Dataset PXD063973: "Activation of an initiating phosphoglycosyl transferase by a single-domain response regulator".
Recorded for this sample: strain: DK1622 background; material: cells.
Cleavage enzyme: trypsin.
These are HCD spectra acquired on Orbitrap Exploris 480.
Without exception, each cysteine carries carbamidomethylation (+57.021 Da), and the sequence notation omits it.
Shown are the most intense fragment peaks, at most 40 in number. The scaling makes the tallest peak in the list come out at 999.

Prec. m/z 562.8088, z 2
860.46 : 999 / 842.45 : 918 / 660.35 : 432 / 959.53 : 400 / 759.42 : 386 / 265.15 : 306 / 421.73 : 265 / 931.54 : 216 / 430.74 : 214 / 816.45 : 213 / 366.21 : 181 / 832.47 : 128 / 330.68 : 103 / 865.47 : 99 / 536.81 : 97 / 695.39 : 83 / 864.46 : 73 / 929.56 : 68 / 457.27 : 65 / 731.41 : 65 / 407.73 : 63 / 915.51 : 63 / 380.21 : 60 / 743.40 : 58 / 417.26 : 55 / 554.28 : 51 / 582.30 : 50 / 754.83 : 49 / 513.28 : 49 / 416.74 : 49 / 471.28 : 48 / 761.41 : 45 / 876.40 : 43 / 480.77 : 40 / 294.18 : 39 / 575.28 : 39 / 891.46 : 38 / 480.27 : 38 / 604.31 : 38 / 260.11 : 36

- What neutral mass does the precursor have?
  Result 1123.603 Da; calc: (m/z − 1.00728) × 2.

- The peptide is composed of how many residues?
  It contains 9 residues.

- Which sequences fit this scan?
  FLRQDVTVF
Confidence in the match: very strong
Next best: none close

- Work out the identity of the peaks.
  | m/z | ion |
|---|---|
| 265.15 | y2 |
| 330.68 | b5 2+ |
| 380.21 | b6 2+ |
| 417.26 | b3 |
| 421.73 | b7-H2O 2+ |
| 430.74 | b7 2+ |
| 480.27 | b8 2+ |
| 480.77 | b8 2+ iso1 |
| 513.28 | int. LRQD |
| 660.35 | b5 |
| 759.42 | b6 |
| 832.47 | a7 |
| 842.45 | b7-H2O |
| 860.46 | b7 |
| 864.46 | y7 |
| 931.54 | a8 |
| 959.53 | b8 |

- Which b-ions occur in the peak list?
  b3, b5, b6, b7 and b8.

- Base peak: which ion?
  The peak at m/z 860.46 is the ion b7, which here means the first 7 residues (FLRQDVT), charge 1+.

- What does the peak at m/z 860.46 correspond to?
  m/z 860.46 is due to b7, that is, the first 7 residues (FLRQDVT), charge 1+.

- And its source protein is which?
  Large ribosomal subunit protein bL19 (rplS, Q1D6I1), residues 13 to 21.